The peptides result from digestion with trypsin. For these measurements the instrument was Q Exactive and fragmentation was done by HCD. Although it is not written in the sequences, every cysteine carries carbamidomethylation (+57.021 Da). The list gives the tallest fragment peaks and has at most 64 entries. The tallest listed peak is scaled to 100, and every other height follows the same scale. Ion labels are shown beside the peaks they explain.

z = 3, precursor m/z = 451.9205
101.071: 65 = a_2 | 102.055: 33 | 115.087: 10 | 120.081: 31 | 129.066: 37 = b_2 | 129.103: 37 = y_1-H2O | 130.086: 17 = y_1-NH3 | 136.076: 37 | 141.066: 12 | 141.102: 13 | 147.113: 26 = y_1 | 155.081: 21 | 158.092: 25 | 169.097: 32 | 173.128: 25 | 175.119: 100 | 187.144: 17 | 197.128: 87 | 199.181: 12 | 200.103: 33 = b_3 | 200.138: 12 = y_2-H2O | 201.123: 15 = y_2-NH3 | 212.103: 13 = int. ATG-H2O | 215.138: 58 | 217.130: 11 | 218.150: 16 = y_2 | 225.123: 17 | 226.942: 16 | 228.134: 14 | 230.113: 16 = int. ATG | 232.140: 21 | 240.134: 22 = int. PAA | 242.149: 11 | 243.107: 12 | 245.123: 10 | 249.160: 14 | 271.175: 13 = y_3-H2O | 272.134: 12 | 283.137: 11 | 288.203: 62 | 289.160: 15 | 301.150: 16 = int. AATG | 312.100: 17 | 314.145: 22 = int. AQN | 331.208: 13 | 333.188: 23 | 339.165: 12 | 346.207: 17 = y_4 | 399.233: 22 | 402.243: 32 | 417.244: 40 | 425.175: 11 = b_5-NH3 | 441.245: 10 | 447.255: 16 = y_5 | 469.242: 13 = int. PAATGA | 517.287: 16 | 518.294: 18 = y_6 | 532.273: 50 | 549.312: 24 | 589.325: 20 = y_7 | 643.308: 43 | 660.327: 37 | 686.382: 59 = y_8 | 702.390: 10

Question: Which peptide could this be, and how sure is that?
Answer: GAAQNIIPAATGAAK (prob. 0.99)